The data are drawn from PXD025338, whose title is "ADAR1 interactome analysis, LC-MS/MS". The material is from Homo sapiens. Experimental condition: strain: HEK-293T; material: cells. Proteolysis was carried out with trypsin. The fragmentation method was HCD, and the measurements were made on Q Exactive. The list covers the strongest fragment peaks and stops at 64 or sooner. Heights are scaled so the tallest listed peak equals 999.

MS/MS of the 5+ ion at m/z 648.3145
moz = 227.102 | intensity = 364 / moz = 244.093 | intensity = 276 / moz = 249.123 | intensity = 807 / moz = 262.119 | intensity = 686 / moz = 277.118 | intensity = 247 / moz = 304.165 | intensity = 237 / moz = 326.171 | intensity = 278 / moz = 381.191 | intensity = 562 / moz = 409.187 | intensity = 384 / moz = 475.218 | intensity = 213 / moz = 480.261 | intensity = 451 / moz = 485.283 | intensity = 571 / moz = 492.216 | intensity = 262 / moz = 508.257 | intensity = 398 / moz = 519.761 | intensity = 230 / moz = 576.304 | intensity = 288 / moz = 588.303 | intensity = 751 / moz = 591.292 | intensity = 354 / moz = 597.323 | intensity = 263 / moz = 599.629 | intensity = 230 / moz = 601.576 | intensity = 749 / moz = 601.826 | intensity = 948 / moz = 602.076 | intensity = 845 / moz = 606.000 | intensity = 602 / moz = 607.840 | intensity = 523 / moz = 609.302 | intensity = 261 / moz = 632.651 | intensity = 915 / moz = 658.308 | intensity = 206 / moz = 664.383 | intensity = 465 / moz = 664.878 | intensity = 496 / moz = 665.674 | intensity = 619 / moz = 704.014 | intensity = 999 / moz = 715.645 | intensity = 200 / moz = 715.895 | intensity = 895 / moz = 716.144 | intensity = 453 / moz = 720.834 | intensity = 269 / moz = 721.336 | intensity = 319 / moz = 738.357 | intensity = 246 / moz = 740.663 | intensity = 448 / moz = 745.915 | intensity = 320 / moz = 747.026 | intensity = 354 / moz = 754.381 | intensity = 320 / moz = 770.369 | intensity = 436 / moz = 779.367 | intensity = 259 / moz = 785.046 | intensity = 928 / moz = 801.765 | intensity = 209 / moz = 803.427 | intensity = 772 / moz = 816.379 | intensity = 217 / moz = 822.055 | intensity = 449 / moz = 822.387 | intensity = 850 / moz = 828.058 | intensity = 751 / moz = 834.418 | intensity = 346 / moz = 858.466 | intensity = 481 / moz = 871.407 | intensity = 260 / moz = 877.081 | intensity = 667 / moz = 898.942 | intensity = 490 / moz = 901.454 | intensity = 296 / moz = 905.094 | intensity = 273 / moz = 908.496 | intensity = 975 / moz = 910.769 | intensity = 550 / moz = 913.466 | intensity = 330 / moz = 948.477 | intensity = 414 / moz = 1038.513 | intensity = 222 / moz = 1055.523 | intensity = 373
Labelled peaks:
704.01,y17³⁺
785.05,y19³⁺
632.65,y15³⁺
249.12,internal TF
828.06,y20³⁺
262.12,b3
877.08,y21³⁺
665.67,y16³⁺
381.19,a4
910.77,y22³⁺
898.94,y14²⁺
480.26,a5
770.37,y12²⁺
948.48,y15²⁺
508.26,b5
409.19,b4
1055.52,y17²⁺
747.03,y18³⁺
591.29,b6-H2O
834.42,y13²⁺
754.38,y6
721.34,y11²⁺ iso1
901.45,y7
576.30,y9²⁺
244.09,internal EN
720.83,y11²⁺
609.30,b6
277.12,internal FE
738.36,b7-H2O
304.17,internal GFV
519.76,y8²⁺
599.63,y14³⁺
1038.51,y8
Interpretation: GFGFVTFENEDVVEKVC(+57.02)EIHFHEINNK - 99%
Modifications: carbamidomethylation on C17
Calculated monoisotopic mass: 3236.5237 Da
Explained intensity: 50%
Bonds covered: 18 of 26
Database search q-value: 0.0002
Protein match: RNA-binding protein Musashi homolog 2 (MSI2, Q96DH6)
Protein's organism: Homo sapiens